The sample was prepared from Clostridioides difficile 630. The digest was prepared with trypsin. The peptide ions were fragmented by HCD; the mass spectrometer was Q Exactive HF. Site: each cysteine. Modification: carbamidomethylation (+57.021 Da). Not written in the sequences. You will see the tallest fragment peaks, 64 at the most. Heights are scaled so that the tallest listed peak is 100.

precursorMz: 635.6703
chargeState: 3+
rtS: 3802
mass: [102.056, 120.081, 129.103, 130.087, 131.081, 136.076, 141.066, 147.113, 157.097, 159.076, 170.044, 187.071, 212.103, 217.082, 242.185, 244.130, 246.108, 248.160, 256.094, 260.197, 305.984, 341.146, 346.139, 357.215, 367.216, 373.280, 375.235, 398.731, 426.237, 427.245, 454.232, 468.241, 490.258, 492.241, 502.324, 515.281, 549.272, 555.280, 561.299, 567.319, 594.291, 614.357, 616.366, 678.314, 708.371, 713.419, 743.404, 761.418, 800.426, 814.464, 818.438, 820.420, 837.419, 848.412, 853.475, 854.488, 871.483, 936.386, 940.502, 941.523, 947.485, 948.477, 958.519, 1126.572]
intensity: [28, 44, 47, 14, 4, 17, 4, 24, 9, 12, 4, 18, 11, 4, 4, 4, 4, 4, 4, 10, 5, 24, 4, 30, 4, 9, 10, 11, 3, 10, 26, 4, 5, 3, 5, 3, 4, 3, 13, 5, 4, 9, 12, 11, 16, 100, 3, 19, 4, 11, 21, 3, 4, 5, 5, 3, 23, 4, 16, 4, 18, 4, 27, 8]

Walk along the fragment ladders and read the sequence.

The precursor has m/z 635.6703 and charge 3+, which gives a neutral mass of 1903.989 Da.

Reading from the C-terminal end, the y series starts at water plus a proton (19.018):
y1 147.113: +128.095 = K
y2 260.197: +113.084 = L/I
y3 373.280: +113.083 = L/I
y4 502.324: +129.044 = E
y5 616.366: +114.042 = N
y6 713.419: +97.053 = P
y7 814.464: +101.045 = T
y8 871.483: +57.019 = G
y9 958.519: +87.036 = S
Step from the last y ion to MH+: 946.48 = an open gap

Starting from a proton (1.007), the b series reads from the N-terminus:
b? 157.097: +156.090 = a gap consistent with R, or G + V
b? 614.357: +457.260 = an open gap
b? 761.418: +147.061 = F
b? 818.438: +57.020 = G
b? 947.485: +129.047 = E

These singly charged ions give only part of the sequence: {156.090}{457.260}FGESGTPNELLK. L stands for leucine or isoleucine, which have the same mass.

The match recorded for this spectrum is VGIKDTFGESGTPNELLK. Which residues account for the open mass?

Gap 156.090 -> VG (156.090)
Gap 457.260 -> IKDT (457.254)
Whole peptide: calculated 1903.989 Da, measured 1903.989.

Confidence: almost certain, 99%
Assigned peaks: immonium E (102.056), immonium F (120.081), a2 (129.103), y1-NH3 (130.087), int. GT-CO (131.081), int. GT-H2O (141.066), y1 (147.113), b2 (157.097), int. GT (159.076), int. GE (187.071), int. PN (212.103), int. DT (217.082), a3 (242.185), int. KD (244.130), int. SGT (246.108), y2 (260.197), int. PNE (341.146), y6²⁺ (357.215), y3 (373.280), y7-H2O²⁺ (398.731), y8-H2O²⁺ (427.245), int. PNEL (454.232), y4 (502.324), b6 (614.357), y5 (616.366), y6 (713.419), b7-H2O (743.404), b7 (761.418), b8-H2O (800.426), y7 (814.464), b8 (818.438), y8-H2O (853.475), y8 (871.483), y9-H2O (940.502), b9 (947.485), y9 (958.519), y11-H2O (1126.572)